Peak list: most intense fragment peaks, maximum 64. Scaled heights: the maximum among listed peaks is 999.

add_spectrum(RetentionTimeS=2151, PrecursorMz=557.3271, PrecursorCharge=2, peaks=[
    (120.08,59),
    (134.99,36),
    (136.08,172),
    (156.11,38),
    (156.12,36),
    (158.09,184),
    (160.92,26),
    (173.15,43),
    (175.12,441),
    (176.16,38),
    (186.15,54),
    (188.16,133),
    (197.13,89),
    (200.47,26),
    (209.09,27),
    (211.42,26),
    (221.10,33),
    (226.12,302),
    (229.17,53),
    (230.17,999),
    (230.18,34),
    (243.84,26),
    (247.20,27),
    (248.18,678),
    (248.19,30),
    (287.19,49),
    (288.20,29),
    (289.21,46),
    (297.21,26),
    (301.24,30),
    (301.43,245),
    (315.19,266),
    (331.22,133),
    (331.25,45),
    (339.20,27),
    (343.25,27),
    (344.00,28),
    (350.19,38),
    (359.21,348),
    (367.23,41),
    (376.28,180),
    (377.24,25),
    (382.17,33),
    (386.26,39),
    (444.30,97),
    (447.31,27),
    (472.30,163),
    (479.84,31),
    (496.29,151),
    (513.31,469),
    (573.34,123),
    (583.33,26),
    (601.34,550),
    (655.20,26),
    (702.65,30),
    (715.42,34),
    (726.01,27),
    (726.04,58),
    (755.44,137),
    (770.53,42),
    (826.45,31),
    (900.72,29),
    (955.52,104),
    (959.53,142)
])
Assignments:
175.12	y1
288.20	y2
513.31	y4
755.44	y6
359.21	b1
472.30	b2
601.34	b3
826.45	b5
158.09	y1-17
496.29	y4-17
583.33	b3-18
331.22	a1
444.30	a2
573.34	a3
339.20	internal PQL
230.17	whole tag
Best candidate: [TMT6plex]-ELEPQLR
Reliability: probable
Other possibilities: -
PTMs: a TMT 6/10/11-plex tag on the N-terminus
Calculated mass: 1112.6393 Da
Error: +0.3 ppm
Matched intensity: 52%
Bond coverage: 5 of 6
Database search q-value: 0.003
Protein: Alpha-ketoglutarate-dependent dioxygenase alkB homolog 7, mitochondrial (Alkbh7, Q9D6Z0)
Location: 51-57
Precursor neutral mass: 1112.640 Da

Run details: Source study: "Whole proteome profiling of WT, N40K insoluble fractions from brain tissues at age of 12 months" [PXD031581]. The sample was prepared from Mus musculus. Sample conditions: run type: fraction series; material: hippocampus; time: 12 months of age; extract: RIPA-insoluble fraction (8 M urea, 2% SDS); tmt mix: wild type and N40K transgenic; fraction: 25. Enzyme used for proteolysis: trypsin. Instrument and fragmentation method: Q Exactive HF, HCD.